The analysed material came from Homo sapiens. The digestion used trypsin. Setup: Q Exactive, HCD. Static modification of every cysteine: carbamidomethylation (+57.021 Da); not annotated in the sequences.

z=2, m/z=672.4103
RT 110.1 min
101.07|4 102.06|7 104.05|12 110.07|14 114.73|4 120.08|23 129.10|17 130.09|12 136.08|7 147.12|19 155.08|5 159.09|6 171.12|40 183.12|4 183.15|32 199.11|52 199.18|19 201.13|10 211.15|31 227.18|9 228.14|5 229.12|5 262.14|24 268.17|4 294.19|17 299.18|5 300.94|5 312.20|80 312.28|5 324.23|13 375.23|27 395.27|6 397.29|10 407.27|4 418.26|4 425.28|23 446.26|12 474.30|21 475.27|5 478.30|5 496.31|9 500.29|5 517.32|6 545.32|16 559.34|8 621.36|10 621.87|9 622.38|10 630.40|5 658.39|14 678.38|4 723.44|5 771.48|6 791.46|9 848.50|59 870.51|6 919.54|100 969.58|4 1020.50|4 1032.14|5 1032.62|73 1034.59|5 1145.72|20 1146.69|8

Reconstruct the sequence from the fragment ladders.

Precursor record: m/z 672.4103 | charge 2+ | neutral mass 1342.806 Da.

y series, reading in from the C-terminus, initial value water plus a proton (19.018):
y1 147.12: +128.10 = K
y2 262.14: +115.02 = D
y3 375.23: +113.09 = L/I
y4 474.30: +99.07 = V
y5 621.36: +147.06 = F
y7 791.46: +170.10 = possibly A + V, or G + L/I
y8 848.50: +57.04 = G
y9 919.54: +71.04 = A
y10 1032.62: +113.08 = L/I
y11 1145.72: +113.10 = L/I
Remainder from the last y ion to MH+: 198.09 = possibly P + T

b ions in order from the N-terminus, measured from a proton (1.007):
b2 199.11: +198.10 = possibly P + T
b3 312.20: +113.09 = L/I
b4 425.28: +113.08 = L/I
b5 496.31: +71.03 = A
b ion 723.44: +227.13 = possibly A + R, or L/I + N, or Q + V
b ion 870.51: +147.07 = F
b ion 969.58: +99.07 = V
Between the last b ion and the whole peptide (MH+ - H2O): 356.22 = a gap, left open

Combined: [198.10 Da]LLAG[170.10 Da]FVLDK. These steps give only the mass of each gap. Mass does not tell L from I, so L stands for either.

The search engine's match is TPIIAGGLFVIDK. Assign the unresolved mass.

198.10 Da is TP, whose residues add up to 198.100.
170.10 Da is GL, whose residues add up to 170.106.
Calculated mass 1342.786 Da; observed 1342.806 Da.

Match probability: 99%
Fragment annotation:
  919.54 y9
  312.20 b3
  1032.62 y10
  848.50 y8
  199.11 b2
  171.12 a2
  183.15 int(PI-CO)
  211.15 int(PI)
  375.23 y3
  262.14 y2
  425.28 b4
  120.08 immonium F
  474.30 y4
  1145.72 y11
  199.18 int(II-CO)
  147.12 y1
  294.19 b3-H2O
  129.10 y1-H2O
  324.23 int(PII)
  130.09 y1-NH3
  622.38 y12++ iso1
  397.29 a4
  201.13 int(ID-CO)
  621.36 y5
  496.31 b5
  791.46 y7
  227.18 int(II)
  621.87 y12++
  870.51 b9
  395.27 int(PIIA)
  478.30 b5-H2O
  228.14 int(GGL)
  229.12 int(ID)
  723.44 b8
  407.27 b4-H2O
  969.58 b10